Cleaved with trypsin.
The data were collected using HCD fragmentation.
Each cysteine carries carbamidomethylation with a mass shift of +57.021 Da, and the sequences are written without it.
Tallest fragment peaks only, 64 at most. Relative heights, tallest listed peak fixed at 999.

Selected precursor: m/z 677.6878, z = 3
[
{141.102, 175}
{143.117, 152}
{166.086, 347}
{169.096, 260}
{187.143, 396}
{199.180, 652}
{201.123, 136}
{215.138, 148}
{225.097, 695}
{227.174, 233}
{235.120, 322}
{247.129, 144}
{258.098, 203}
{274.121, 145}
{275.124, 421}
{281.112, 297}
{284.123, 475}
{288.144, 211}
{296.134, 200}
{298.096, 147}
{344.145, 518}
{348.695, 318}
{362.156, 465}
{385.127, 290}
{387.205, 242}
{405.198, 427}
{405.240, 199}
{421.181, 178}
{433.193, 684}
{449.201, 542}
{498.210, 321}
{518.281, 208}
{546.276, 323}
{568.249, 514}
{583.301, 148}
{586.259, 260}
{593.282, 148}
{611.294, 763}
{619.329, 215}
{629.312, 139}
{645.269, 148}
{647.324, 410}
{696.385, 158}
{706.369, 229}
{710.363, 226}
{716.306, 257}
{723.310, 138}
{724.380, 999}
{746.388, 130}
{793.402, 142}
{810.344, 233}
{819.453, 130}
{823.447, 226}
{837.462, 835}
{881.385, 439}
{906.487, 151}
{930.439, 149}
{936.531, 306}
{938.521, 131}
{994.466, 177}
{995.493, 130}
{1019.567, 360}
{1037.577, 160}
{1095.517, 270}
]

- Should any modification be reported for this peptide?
  No, none.

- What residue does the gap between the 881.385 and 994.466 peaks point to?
  Difference 113.081, in line with leucine or isoleucine (L/I) (residue mass 113.084).

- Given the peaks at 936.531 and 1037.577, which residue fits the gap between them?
  A difference of 101.046 is observed; it matches threonine (T), residue mass 101.048.

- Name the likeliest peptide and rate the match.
  LLSHCLLVTLASHHPADF (very strong, 99%)

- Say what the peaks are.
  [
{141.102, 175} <internal PA-CO>
{143.117, 152} <none>
{166.086, 347} <y1>
{169.096, 260} <internal PA>
{187.143, 396} <internal TL-CO>
{199.180, 652} <a2>
{201.123, 136} <internal LS>
{215.138, 148} <internal TL>
{225.097, 695} <internal SH>
{227.174, 233} <b2>
{235.120, 322} <internal HP>
{247.129, 144} <internal HH-CO>
{258.098, 203} <none>
{274.121, 145} <internal CL>
{275.124, 421} <internal HH>
{281.112, 297} <y2>
{284.123, 475} <internal PAD>
{288.144, 211} <none>
{296.134, 200} <internal ASH>
{298.096, 147} <internal HC>
{344.145, 518} <internal SHH-H2O>
{348.695, 318} <none>
{362.156, 465} <internal SHH>
{385.127, 290} <internal SHC>
{387.205, 242} <internal CLL>
{405.198, 427} <none>
{405.240, 199} <none>
{421.181, 178} <internal HPAD>
{433.193, 684} <internal ASHH>
{449.201, 542} <y4>
{498.210, 321} <internal LSHC>
{518.281, 208} <none>
{546.276, 323} <none>
{568.249, 514} <y5-H2O>
{583.301, 148} <a5>
{586.259, 260} <y5>
{593.282, 148} <b5-H2O>
{611.294, 763} <b5>
{619.329, 215} <none>
{629.312, 139} <none>
{645.269, 148} <none>
{647.324, 410} <none>
{696.385, 158} <a6>
{706.369, 229} <b6-H2O>
{710.363, 226} <none>
{716.306, 257} <none>
{723.310, 138} <none>
{724.380, 999} <b6>
{746.388, 130} <none>
{793.402, 142} <none>
{810.344, 233} <y7>
{819.453, 130} <b7-H2O>
{823.447, 226} <none>
{837.462, 835} <b7>
{881.385, 439} <y8>
{906.487, 151} <none>
{930.439, 149} <none>
{936.531, 306} <b8>
{938.521, 131} <none>
{994.466, 177} <y9>
{995.493, 130} <none>
{1019.567, 360} <b9-H2O>
{1037.577, 160} <b9>
{1095.517, 270} <y10>
]

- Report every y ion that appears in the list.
  y1, y2, y4, y5, y7, y8, y9 and y10.